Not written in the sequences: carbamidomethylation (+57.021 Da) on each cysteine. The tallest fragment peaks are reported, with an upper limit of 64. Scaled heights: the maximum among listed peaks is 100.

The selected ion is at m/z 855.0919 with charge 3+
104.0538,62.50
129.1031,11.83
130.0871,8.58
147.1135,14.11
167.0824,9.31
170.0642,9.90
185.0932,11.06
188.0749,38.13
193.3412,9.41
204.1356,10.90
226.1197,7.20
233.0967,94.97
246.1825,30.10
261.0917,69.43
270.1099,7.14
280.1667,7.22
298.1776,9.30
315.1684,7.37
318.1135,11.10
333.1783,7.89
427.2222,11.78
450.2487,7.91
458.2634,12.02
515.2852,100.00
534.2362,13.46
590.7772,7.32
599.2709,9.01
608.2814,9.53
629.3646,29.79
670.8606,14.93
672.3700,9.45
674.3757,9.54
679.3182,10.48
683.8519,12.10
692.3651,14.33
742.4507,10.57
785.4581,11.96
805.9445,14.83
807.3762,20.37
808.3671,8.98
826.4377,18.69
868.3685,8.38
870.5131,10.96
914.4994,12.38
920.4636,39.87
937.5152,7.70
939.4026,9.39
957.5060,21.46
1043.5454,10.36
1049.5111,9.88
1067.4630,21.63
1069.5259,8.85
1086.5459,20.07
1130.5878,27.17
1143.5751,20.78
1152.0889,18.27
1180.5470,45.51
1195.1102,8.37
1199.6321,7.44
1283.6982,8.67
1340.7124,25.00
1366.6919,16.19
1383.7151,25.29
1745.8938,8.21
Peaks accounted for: 147.1135 y1, 246.1825 y2, 458.2634 y4, 515.2852 y5, 672.3700 y6, 785.4581 y7, 957.5060 y9, 1086.5459 y10, 1199.6321 y11, 1383.7151 y13, 692.3651 y13^2, 1152.0889 y23^2, 261.0917 b2, 318.1135 b3, 868.3685 b9, 939.4026 b10, 1067.4630 b11, 534.2362 b11^2, 1180.5470 b12, 590.7772 b12^2, 129.1031 y1-18, 130.0871 y1-17, 1069.5259 y10-17, 1366.6919 y13-17, 683.8519 y13-17^2, 1143.5751 y23-17^2, 233.0967 a2, 167.0824 PS-18 internal, 185.0932 PS internal, 270.1099 GPD internal, 280.1667 LPS-18 internal, 298.1776 LPS internal, 427.2222 PSLE internal, 450.2487 HAQL internal, 599.2709 PSLEGD internal, 104.0538 immonium M
Peptide: MEGGGAEVHAQLPSLEGDLR[Deamidated]GPDVK (99%)
Monoisotopic mass: 2562.2384 Da | Error: +6.0 ppm | Matched intensity: 66% | Cleavages seen: 15 of 24 | Protein's organism: Homo sapiens | Observed mass: 2562.254 Da | Order not fixed by the main ion series: M1-E2, G4-H9, P13-S14, G17-D18, P22-D23

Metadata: The material is from Homo sapiens. Experimental condition: material: saliva; clinical group: healthy; fraction: 4. Protein cleavage by trypsin. Fragmentation | HCD.